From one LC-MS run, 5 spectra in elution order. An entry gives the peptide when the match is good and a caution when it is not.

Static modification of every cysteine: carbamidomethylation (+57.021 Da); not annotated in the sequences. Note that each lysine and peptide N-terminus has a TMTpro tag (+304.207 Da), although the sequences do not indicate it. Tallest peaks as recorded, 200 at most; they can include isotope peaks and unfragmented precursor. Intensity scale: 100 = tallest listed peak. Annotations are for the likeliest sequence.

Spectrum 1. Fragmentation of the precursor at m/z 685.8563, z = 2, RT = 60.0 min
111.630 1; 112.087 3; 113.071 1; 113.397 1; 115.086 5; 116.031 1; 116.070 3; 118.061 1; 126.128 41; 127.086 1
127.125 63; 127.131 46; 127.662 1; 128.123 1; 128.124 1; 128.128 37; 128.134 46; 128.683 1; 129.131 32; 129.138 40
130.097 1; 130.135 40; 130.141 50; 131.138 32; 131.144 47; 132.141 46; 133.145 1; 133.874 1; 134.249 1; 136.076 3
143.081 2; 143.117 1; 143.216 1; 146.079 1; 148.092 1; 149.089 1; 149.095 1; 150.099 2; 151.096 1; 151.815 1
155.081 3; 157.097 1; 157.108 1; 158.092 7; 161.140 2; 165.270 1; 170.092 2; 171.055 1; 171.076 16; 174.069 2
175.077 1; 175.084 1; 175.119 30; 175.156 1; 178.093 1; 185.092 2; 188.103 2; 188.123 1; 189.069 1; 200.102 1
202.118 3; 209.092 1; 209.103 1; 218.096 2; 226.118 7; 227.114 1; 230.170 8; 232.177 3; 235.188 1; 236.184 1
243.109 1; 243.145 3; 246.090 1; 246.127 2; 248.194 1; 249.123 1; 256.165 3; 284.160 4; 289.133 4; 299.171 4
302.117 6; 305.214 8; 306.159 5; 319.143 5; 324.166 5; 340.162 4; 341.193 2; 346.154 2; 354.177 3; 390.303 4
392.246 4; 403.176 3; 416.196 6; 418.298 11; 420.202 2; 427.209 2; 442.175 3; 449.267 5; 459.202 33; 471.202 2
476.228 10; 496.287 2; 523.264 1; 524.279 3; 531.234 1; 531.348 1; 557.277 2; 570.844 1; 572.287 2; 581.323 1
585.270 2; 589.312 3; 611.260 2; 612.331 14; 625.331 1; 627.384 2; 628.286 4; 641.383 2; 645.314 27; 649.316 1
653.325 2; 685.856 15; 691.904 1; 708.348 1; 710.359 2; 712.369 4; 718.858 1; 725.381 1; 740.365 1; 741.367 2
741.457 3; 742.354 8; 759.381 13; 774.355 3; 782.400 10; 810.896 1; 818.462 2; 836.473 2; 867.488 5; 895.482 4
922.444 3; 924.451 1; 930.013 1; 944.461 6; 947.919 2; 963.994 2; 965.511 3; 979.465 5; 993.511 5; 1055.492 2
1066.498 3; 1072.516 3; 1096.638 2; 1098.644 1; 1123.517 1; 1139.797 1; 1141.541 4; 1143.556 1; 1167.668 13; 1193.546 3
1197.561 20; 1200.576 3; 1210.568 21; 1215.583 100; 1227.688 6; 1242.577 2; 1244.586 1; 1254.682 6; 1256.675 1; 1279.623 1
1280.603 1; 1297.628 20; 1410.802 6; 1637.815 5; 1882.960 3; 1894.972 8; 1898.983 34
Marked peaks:
112.087,immonium R-NH3
126.128,reporter
127.125,reporter
127.131,reporter
128.123,reporter
128.124,reporter
128.128,reporter
128.134,reporter
129.131,reporter
129.138,reporter
130.135,reporter
130.141,reporter
131.138,reporter
131.144,reporter
132.141,reporter
133.145,reporter
136.076,immonium Y
157.108,y1-H2O
158.092,y1-NH3
175.119,y1
284.160,P[Oxidation]GL internal
289.133,y2-NH3
302.117,P[Oxidation]GM internal
305.214,cleaved tag
306.159,y2
346.154,y3-NH3
392.246,b1
449.267,b2
459.202,y4-NH3
476.228,y4
572.287,y5-NH3
585.270,P[Oxidation]GLP[Oxidation]GM internal
589.312,y5
612.331,b3
685.856,precursor++
725.381,b4
742.354,y7-NH3
759.381,y7
782.400,b5
867.488,a6
895.482,b6
922.444,y8
979.465,y9
Match: SGYP[Oxidation]GLP[Oxidation]GMR
Confidence in the match: 75%
Alternatives: another sequence or form - 25%

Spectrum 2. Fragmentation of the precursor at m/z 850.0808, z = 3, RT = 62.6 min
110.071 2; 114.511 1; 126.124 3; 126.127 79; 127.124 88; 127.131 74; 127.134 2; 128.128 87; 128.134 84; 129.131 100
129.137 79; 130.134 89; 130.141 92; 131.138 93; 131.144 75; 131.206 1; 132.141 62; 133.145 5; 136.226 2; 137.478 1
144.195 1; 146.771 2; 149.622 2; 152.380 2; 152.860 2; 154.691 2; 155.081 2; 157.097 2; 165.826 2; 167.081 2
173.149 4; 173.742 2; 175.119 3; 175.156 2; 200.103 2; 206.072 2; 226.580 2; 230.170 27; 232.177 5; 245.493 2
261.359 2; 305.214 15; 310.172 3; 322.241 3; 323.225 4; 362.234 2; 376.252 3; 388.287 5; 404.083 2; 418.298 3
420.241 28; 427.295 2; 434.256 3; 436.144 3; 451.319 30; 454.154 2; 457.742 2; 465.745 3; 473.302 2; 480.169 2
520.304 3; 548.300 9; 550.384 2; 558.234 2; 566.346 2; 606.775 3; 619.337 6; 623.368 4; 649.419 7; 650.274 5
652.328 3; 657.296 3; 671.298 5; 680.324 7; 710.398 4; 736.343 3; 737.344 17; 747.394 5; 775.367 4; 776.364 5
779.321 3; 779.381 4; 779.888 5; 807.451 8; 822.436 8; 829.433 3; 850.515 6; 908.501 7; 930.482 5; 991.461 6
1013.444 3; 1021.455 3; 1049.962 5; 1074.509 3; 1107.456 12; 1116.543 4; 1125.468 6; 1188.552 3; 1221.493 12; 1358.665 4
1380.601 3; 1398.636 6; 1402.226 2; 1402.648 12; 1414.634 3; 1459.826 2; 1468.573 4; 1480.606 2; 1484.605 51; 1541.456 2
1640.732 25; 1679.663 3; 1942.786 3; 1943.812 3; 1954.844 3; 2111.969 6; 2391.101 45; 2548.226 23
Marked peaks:
126.124,reporter
126.127,reporter
127.124,reporter
127.131,reporter
127.134,reporter
128.128,reporter
128.134,reporter
129.131,reporter
129.137,reporter
130.134,reporter
130.141,reporter
131.138,reporter
131.144,reporter
132.141,reporter
133.145,reporter
305.214,cleaved tag
420.241,b1
451.319,y1
520.304,a2
548.300,b2
566.346,y2
619.337,b3
623.368,y3
710.398,y4
747.394,b4
779.381,y12++
779.888,y12++ iso1
807.451,y5
908.501,y6
991.461,b6
1116.543,y8
1358.665,y10
1640.732,b12
2111.969,y17-NH3
2548.226,precursor
Match: DQAQEDAQEIADTPSGDK with a sodium ion in place of a proton (+21.982 Da) (unlocalised)
Confidence in the match: 90%

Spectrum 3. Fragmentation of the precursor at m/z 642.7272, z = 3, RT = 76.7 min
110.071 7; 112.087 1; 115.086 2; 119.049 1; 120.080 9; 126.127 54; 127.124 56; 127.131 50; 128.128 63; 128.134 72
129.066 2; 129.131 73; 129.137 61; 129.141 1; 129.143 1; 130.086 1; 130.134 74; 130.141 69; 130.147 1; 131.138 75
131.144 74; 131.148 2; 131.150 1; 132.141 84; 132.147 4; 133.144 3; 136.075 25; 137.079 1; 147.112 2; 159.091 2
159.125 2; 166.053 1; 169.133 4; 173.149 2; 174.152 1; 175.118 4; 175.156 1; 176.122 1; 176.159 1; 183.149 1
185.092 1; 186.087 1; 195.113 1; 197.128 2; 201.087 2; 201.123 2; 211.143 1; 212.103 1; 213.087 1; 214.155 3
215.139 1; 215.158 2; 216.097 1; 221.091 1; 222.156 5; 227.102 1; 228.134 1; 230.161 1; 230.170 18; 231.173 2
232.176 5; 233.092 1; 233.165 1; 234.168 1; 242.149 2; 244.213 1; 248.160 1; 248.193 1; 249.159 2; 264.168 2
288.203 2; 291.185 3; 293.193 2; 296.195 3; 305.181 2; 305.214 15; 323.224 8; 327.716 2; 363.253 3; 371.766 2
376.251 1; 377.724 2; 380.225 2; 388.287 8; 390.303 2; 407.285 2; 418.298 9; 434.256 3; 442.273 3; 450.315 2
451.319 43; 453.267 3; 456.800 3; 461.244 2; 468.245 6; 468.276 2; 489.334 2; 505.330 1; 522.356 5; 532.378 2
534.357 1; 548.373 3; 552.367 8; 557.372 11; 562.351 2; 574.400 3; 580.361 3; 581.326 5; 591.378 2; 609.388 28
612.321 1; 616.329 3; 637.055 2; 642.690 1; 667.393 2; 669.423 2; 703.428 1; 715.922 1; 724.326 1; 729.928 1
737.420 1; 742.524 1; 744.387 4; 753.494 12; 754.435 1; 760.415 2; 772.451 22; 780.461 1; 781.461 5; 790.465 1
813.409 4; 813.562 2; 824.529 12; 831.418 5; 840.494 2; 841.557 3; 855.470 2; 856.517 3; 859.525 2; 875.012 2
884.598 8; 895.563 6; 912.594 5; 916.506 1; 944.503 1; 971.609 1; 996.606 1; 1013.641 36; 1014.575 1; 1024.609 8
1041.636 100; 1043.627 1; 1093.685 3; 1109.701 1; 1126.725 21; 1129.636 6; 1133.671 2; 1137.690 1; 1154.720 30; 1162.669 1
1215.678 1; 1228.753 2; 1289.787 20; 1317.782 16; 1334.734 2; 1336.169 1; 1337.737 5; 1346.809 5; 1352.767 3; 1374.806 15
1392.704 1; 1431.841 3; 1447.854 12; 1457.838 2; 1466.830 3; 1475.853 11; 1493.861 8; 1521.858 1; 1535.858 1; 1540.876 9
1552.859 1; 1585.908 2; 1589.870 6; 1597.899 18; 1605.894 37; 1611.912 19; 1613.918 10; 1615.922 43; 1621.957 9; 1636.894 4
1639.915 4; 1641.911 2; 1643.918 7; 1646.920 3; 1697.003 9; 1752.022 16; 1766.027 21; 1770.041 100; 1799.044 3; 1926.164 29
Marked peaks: -
Match: unknown

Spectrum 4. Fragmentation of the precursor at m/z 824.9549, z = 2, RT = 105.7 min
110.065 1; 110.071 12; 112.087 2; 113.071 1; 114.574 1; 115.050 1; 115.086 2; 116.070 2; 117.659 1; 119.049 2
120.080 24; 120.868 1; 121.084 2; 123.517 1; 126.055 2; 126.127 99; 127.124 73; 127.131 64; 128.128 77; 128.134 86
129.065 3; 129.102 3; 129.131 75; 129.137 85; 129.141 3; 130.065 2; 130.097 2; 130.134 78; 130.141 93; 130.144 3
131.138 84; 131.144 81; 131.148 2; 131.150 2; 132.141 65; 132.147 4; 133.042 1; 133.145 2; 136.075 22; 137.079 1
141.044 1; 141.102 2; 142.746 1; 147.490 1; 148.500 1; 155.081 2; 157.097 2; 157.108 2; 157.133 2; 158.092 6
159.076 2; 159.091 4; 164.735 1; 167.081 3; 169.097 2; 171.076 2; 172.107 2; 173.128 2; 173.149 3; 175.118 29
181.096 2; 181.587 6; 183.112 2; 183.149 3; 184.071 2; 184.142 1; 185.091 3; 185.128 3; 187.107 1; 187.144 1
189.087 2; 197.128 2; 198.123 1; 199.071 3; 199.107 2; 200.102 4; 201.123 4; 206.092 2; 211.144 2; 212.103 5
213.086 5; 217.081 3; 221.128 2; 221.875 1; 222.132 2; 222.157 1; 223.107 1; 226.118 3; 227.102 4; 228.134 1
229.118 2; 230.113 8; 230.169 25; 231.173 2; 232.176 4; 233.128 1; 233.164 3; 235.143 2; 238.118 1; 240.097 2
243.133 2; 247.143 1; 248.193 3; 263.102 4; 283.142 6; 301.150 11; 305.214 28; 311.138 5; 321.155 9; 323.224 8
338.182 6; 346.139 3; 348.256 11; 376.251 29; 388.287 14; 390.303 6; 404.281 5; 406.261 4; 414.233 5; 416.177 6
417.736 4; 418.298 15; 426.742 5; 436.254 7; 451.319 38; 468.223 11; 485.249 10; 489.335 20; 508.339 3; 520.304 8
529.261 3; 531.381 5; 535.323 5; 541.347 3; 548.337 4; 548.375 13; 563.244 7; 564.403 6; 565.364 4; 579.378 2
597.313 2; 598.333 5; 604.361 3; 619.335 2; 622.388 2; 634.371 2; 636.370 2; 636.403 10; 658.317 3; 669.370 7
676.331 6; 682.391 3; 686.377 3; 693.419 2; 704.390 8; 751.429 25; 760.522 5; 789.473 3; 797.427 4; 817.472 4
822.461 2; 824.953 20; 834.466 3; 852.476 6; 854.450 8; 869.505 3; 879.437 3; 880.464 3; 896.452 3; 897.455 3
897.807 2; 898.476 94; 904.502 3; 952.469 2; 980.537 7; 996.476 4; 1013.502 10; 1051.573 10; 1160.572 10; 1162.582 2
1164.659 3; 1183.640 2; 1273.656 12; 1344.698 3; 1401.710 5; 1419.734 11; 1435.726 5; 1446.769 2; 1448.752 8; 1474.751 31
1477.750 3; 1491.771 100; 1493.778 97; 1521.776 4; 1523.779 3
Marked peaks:
112.087,immonium R-NH3
120.080,immonium F
121.084,immonium F iso1
126.127,reporter
127.124,reporter
127.131,reporter
128.128,reporter
128.134,reporter
129.131,reporter
129.137,reporter
129.141,reporter
130.134,reporter
130.141,reporter
130.144,reporter
131.138,reporter
131.144,reporter
131.148,reporter
131.150,reporter
132.141,reporter
132.147,reporter
133.145,reporter
136.075,immonium Y
137.079,immonium Y iso1
157.108,y1-H2O
158.092,y1-NH3
175.118,y1
301.150,TQA internal
305.214,cleaved tag
321.155,y2-NH3
338.182,y2
348.256,a1
376.251,b1
414.233,TQAI internal
416.177,DTQA internal
468.223,y3-NH3
485.249,y3
489.335,b2
598.333,y4
636.403,b3
669.370,y5
751.429,b4
797.427,y6
824.953,precursor++
834.466,b5-H2O
852.476,b5
880.464,y7-H2O
898.476,y7
980.537,b6
996.476,y8-NH3
1013.502,y8
1051.573,b7
1160.572,y9
1164.659,b8
1273.656,y10
Match: AIFDTQAIFYR
Confidence in the match: 99%
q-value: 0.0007 | Order not fixed by the main ion series: none

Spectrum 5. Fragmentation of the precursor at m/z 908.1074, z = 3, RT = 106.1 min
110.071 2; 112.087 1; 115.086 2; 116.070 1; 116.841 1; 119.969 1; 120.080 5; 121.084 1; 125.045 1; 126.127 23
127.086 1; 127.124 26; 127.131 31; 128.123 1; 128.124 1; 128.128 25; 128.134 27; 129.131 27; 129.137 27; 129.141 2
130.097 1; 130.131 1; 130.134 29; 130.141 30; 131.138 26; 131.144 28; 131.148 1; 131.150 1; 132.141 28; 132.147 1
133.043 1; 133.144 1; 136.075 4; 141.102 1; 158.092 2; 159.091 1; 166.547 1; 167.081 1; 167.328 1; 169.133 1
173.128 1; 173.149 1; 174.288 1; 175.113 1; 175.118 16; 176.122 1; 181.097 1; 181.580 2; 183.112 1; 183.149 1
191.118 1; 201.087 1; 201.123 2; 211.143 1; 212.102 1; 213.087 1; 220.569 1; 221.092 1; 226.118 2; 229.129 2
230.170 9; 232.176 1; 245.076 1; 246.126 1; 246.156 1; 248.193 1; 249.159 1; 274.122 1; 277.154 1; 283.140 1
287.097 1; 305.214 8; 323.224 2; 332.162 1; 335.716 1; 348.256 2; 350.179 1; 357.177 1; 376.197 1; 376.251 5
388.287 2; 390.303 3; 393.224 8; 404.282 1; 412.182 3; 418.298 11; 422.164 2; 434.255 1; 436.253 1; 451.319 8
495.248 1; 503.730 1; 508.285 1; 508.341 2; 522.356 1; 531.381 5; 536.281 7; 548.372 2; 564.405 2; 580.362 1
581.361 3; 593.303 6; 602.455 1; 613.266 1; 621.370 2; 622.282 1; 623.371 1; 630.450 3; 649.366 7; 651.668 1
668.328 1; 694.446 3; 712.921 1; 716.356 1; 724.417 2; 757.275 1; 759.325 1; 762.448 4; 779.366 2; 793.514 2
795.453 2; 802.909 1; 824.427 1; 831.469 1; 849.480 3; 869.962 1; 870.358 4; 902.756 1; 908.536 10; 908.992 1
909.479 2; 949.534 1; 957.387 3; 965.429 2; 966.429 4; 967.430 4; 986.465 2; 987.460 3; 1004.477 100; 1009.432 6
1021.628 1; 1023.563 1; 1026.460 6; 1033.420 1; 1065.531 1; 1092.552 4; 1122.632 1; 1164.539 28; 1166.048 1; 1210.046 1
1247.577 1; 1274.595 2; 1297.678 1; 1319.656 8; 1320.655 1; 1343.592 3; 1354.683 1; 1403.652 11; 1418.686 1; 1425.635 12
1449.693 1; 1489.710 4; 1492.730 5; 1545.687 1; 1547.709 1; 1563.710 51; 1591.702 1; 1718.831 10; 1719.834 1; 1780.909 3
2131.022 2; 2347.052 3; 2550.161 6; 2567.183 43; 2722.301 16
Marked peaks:
112.087,immonium R-NH3
120.080,immonium F
121.084,immonium F iso1
126.127,reporter
127.124,reporter
127.131,reporter
128.123,reporter
128.124,reporter
128.128,reporter
128.134,reporter
129.131,reporter
129.137,reporter
129.141,reporter
130.131,reporter
130.134,reporter
130.141,reporter
131.138,reporter
131.144,reporter
131.148,reporter
131.150,reporter
132.141,reporter
132.147,reporter
133.043,immonium C(cam)
133.144,reporter
136.075,immonium Y
158.092,y1-NH3
173.128,IS-CO internal
175.118,y1
176.122,y1 iso1
183.112,IS-H2O internal
201.087,EA internal
201.123,IS internal
213.087,DP internal
221.092,GY internal
226.118,PQ internal
229.129,y2-NH3
246.126,CL-CO internal
246.156,y2
274.122,CL internal
283.140,PQG internal
287.097,GND internal
305.214,cleaved tag
348.256,a1
376.197,y3-NH3
376.251,b1
393.224,y3
412.182,PQGE internal
422.164,D[Cation:Na]IGN internal
508.285,a2
536.281,b2
593.303,y5
621.370,a3
649.366,b3
762.448,b4
779.366,y7
831.469,b5-H2O
849.480,b5
986.465,y9-H2O
987.460,y9-NH3
1004.477,y9
1319.656,b9
1320.655,b9 iso1
1403.652,y13
1718.831,b13
1719.834,b13 iso1
2347.052,y21
2722.301,precursor
Match: ACLISLGYDIGNDPQGEAEFAR, carrying a sodium ion in place of a proton (+21.982 Da) at an undetermined site
Confidence in the match: 90%

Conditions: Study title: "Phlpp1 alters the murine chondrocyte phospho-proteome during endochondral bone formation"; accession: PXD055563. Species of origin: Mus musculus. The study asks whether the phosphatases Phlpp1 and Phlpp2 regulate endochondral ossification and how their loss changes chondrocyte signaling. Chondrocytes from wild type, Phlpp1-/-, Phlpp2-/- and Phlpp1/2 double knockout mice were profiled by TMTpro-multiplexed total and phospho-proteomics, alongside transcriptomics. Cell lysis in SDS/TEAB, S-trap trypsin digestion, TMTpro labelling, basic pH fractionation into 12 concatenated fractions; part analysed as total proteome, rest Fe-NTA phosphopeptide enriched; nanoLC C18 120 min gradient, Orbitrap Eclipse DDA. Proteolysis was carried out with trypsin.